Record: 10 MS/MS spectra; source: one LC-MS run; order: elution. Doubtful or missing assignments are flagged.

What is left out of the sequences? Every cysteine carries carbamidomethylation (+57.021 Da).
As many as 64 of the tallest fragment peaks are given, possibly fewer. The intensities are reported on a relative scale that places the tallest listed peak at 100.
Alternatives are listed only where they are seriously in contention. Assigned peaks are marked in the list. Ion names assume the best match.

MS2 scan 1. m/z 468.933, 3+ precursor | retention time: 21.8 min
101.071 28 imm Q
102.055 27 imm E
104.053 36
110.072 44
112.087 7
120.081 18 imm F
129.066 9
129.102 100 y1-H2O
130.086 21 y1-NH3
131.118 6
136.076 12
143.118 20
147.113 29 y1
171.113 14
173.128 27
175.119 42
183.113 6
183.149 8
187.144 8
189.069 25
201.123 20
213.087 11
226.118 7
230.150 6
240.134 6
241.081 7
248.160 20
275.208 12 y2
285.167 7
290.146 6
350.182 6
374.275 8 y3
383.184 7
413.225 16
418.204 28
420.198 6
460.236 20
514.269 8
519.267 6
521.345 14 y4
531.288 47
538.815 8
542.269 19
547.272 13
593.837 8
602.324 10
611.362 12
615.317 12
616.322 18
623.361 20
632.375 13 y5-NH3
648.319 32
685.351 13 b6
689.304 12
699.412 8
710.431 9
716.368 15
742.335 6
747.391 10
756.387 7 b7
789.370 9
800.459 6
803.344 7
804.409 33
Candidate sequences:
* KLQEEGAQFVKK | 90%
PTMs: none
Theoretical neutral mass: 1403.7773 Da
Bond coverage: 6 of 11
Measured neutral mass: 1403.777 Da

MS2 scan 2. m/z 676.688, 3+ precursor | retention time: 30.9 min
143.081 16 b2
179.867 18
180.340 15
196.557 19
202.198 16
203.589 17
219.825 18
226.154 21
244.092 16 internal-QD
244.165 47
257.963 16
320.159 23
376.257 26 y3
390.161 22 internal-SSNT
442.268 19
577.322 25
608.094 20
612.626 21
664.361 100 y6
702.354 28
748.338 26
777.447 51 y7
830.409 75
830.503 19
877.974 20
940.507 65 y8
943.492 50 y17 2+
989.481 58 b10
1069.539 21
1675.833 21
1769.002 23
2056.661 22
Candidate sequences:
* AAVGNHPVQDVYLSSNTKK | 90%
PTMs: none
Theoretical neutral mass: 2027.0436 Da
Bond coverage: 6 of 18
Measured neutral mass: 2027.042 Da

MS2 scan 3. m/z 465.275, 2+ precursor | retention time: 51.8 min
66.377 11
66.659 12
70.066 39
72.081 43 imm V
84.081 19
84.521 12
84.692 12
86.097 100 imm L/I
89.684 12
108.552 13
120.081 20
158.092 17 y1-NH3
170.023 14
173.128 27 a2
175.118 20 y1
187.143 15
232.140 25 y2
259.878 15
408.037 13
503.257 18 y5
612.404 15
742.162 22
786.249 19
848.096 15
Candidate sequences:
* VTLIVGDGR | 90%
PTMs: none
Theoretical neutral mass: 928.5342 Da
Bond coverage: 3 of 8
Measured neutral mass: 928.535 Da

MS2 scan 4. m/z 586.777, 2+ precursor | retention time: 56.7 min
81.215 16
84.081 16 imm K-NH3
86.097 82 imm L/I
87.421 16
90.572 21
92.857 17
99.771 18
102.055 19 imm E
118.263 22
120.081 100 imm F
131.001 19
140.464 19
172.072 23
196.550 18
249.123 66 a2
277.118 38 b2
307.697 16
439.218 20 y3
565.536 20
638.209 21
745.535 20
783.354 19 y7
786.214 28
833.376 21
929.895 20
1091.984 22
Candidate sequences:
* FELSGEAYEK | 90%
PTMs: none
Theoretical neutral mass: 1171.5397 Da
Bond coverage: 3 of 9
Measured neutral mass: 1171.539 Da

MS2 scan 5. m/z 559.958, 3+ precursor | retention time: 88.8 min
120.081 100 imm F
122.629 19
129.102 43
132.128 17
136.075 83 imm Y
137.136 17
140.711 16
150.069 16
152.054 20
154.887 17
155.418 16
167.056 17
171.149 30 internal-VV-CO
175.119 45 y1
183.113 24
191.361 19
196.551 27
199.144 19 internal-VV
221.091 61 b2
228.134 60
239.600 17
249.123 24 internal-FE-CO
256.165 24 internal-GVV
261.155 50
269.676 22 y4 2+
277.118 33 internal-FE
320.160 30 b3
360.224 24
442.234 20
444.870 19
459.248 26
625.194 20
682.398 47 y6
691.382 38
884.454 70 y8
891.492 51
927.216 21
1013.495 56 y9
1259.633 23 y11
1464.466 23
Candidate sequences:
* YGVVVFESDSGIIHR | 99%
PTMs: none
Theoretical neutral mass: 1676.8522 Da
Bond coverage: 8 of 14
Measured neutral mass: 1676.852 Da

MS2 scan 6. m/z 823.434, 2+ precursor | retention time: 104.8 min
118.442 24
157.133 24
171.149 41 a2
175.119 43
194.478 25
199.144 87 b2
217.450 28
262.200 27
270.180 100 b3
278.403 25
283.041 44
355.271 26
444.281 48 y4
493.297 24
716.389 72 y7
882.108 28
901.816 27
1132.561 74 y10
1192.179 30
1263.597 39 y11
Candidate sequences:
* VVAIMTWEGTNPSLK | 90%
PTMs: none
Theoretical neutral mass: 1644.8545 Da
Bond coverage: 6 of 14
Measured neutral mass: 1644.853 Da

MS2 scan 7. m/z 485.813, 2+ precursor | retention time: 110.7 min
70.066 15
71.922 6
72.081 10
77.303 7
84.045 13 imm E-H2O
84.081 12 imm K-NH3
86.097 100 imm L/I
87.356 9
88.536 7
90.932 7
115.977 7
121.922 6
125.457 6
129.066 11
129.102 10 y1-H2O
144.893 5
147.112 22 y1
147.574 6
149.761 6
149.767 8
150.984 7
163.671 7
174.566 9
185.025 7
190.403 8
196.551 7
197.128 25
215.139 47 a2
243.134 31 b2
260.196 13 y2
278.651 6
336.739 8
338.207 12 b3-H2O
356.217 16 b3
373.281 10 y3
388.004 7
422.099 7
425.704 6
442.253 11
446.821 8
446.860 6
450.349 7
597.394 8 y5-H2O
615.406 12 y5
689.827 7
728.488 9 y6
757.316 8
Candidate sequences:
* EILEILIK | 99%
PTMs: none
Theoretical neutral mass: 969.6110 Da
Bond coverage: 5 of 7
Measured neutral mass: 969.611 Da

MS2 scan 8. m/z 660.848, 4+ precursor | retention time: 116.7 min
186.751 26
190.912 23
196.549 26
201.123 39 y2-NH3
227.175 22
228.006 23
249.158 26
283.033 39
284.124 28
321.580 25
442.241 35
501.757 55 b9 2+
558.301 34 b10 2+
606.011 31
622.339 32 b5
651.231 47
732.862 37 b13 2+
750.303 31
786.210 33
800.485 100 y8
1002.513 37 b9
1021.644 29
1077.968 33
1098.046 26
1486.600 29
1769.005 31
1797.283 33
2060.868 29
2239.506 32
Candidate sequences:
* RVHTQGPPEIFSDTQFPSLLATAK | 60%
Measured neutral mass: 2639.363 Da

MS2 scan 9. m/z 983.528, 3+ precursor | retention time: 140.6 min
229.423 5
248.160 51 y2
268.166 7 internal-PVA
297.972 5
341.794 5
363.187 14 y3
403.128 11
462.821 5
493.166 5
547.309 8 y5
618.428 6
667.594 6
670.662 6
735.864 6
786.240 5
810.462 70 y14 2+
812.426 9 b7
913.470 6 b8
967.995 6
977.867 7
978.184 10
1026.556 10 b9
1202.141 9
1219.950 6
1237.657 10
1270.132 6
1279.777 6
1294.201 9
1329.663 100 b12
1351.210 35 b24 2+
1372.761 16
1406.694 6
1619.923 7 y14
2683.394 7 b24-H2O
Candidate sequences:
* NIREAVETITSDPLYYRPVAIALDTK | 90%
PTMs: none
Theoretical neutral mass: 2947.5655 Da
Bond coverage: 7 of 25
Measured neutral mass: 2947.562 Da

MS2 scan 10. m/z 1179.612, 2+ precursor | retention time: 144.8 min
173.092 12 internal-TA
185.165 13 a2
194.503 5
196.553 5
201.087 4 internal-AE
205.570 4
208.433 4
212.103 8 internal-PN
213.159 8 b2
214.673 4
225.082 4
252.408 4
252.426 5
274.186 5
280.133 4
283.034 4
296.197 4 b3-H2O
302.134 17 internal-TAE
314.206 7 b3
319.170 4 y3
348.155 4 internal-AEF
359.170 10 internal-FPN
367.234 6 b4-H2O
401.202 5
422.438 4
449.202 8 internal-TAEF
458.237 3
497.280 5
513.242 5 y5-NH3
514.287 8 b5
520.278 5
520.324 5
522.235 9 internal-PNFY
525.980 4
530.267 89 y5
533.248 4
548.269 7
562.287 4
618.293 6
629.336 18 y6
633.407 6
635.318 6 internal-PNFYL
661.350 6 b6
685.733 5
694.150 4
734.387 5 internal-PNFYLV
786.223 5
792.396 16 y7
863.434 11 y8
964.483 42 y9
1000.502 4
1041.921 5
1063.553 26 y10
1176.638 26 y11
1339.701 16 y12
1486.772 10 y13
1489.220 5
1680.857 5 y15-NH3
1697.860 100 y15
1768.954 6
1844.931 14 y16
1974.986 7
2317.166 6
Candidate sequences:
* VITAEFPNFYLVTAYVPNSGR | 99%
PTMs: none
Theoretical neutral mass: 2357.2056 Da
Bond coverage: 14 of 20
Measured neutral mass: 2357.209 Da

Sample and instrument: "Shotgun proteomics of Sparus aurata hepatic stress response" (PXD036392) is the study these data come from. The biological material was derived from Sparus aurata. Liver proteins extracted in urea/thiourea/CHAPS, cleaned up, SP3 digestion with Trypsin/LysC; 500 ng peptides on nanoLC (50 cm C18 EASY-Spray) coupled to Q Exactive, positive-mode DDA top-10 HCD, label-free. Proteins were cut into peptides with trypsin. Data acquired on Q Exactive.